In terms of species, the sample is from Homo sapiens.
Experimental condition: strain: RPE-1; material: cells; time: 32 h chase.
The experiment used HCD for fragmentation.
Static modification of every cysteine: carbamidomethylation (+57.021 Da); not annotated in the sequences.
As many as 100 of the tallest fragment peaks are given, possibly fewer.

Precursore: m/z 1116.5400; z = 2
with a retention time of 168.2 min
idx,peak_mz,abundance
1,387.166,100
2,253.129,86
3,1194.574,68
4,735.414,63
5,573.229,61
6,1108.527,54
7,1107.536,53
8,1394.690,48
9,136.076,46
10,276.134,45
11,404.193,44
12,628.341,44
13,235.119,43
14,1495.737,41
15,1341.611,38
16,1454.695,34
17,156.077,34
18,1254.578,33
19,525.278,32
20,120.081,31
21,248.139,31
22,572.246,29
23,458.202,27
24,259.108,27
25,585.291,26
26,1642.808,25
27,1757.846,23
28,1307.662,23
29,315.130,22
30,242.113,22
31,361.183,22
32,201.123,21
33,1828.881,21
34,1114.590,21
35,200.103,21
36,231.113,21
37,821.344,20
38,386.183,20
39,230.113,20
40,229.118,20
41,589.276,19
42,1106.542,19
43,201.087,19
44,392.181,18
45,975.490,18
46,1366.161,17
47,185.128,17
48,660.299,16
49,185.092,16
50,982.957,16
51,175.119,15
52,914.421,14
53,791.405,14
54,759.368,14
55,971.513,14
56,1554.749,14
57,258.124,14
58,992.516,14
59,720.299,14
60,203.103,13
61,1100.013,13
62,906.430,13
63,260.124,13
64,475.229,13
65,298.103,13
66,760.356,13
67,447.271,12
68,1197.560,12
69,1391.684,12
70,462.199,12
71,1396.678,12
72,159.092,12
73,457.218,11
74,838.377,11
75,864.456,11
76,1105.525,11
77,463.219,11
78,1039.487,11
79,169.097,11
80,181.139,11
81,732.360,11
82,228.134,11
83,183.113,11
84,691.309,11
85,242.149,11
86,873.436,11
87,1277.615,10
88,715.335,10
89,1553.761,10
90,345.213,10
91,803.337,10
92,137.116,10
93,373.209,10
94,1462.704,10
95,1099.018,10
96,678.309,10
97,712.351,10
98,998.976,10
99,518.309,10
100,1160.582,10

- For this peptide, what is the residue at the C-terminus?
  Alanine, i.e. A.

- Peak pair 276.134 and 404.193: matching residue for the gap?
  A gap of 128.059 fits glutamine (Q), residue mass 128.059.

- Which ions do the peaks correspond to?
  b3-NH3 387.166
y11 1194.574
y7 735.414
b5-NH3 573.229
y10 1107.536
y13 1394.690
b2 276.134
b3 404.193
y14 1495.737
y5 525.278
Imm-F 120.081
a2 248.139
b5-H2O 572.246
b4-NH3 458.202
b2-NH3 259.108
y15 1642.808
y16 1757.846
y12 1307.662
int(QAD) 315.130
int(SL) 201.123
y17 1828.881
y2-H2O 200.103
b7-NH3 821.344
b3-H2O 386.183
y11-NH3++ 589.276
y2-NH3 201.087
y9-NH3 975.490
b16-NH3++ 914.421
b2-H2O 258.124
y9 992.516
b6-NH3 720.299
y17-NH3++ 906.430
b4 475.229
int(PLHV) 447.271
int(FQAD) 462.199
b4-H2O 457.218
b7 838.377
y8 864.456
int(SL-H2O) 183.113
b18-H2O++ 998.976
int(PLHVA) 518.309

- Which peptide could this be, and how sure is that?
    QFQADFTSLSDQEPLHVAQA	0.99